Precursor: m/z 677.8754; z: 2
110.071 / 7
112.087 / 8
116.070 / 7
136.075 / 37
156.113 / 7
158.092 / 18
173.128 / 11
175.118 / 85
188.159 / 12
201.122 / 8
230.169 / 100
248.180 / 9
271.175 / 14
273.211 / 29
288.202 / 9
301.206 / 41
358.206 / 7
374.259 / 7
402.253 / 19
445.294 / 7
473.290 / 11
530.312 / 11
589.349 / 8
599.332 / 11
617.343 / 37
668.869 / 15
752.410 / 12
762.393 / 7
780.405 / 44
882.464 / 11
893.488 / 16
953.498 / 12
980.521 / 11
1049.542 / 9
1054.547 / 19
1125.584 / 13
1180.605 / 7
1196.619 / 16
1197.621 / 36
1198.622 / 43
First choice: [+229.1629]-ATAGSYISSLR (99%)
Mass error: -6.8 ppm
Matched intensity: 80%
Cleavages seen: 10 of 10
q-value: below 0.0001
Protein match: Proteasome subunit beta type-8 (Psmb8, P28063)
Residues: 92-102
Taxon: Mus musculus
Order taken from the database: none
Labelled peaks: 175.118 is y1 +R, 288.202 is y2 +L, 882.464 is y8, 953.498 is y9 +A, 1054.547 is y10 +T, 301.206 is b1 +[+229.1629]-A, 402.253 is b2 +T, 473.290 is b3 +A, 530.312 is b4 +G, 617.343 is b5 +S, 780.405 is b6 +Y, 893.488 is b7 +I, 980.521 is b8 +S, 158.092 is y1-NH3, 271.175 is y2-NH3, 358.206 is y3-NH3, 599.332 is b5-H2O, 762.393 is b6-H2O, 1049.542 is b9-H2O, 273.211 is a1, 374.259 is a2, 445.294 is a3, 589.349 is a5, 752.410 is a6, 668.869 is prec-H2O^2, 173.128 is internal-IS-CO, 201.122 is internal-IS, 112.087 is immonium R-NH3, 136.075 is immonium Y, 230.169 is tag ion

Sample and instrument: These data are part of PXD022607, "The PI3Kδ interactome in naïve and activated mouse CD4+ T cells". Species sampled: Mus musculus. Proteolysis: trypsin. Tandem mass spectra were obtained on Q Exactive Plus by means of HCD fragmentation.